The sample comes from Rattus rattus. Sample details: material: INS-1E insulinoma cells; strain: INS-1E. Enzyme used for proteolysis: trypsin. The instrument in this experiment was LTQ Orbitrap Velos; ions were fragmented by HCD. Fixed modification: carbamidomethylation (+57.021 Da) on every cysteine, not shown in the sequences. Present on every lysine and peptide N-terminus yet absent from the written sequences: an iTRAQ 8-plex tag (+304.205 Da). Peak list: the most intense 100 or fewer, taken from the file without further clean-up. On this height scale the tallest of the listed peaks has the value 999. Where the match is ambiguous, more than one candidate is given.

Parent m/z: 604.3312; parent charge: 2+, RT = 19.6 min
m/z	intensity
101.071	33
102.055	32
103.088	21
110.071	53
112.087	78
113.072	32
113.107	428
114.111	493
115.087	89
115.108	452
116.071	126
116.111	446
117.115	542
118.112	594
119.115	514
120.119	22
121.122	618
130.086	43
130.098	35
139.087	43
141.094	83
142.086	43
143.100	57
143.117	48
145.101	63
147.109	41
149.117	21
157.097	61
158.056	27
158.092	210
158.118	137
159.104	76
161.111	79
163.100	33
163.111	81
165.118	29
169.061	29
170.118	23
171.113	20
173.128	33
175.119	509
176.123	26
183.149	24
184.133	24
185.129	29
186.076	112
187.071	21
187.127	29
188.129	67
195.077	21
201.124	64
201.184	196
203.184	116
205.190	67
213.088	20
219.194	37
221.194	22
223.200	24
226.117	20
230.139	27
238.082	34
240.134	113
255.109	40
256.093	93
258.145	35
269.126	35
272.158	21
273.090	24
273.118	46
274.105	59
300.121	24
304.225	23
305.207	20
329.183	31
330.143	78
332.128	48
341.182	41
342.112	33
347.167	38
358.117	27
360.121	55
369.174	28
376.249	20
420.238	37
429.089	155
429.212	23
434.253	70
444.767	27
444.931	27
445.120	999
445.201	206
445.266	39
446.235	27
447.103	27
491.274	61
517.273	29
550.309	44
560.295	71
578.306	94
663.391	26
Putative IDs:
1) EGSLAVGDR (firm)
Modified residues: only the fixed ones; Elemental formula: C43[13C]7H86N15[15N]O18; Calculated mass: 1206.6511 Da; Intensity explained: 56%; Backbone bonds with an ion: 7 of 8; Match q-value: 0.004; Protein: Disks large homolog 5 (Dlg5, A0A8I6GLX4); Location: 752-760; Residues the ladder does not order: G7-D8
Peak labels: 175.119 y1; 347.167 y3; 446.235 y4; 517.273 y5; 434.253 b1; 491.274 b2; 578.306 b3; 158.092 y1-NH3; 273.118 y2-NH3; 330.143 y3-NH3; 429.212 y4-NH3; 560.295 b3-H2O; 550.309 a3; 240.134 internal-GSL-H2O; 258.145 internal-GSL; 272.158 internal-SLA; 329.183 internal-GSLA; 102.055 imm E; 112.087 imm R-NH3; 305.207 intact tag; 113.107 tag reporter; 114.111 tag reporter; 115.108 tag reporter; 116.111 tag reporter; 117.115 tag reporter; 118.112 tag reporter; 119.115 tag reporter; 120.119 tag reporter; 121.122 tag reporter; 176.123 y1 M+1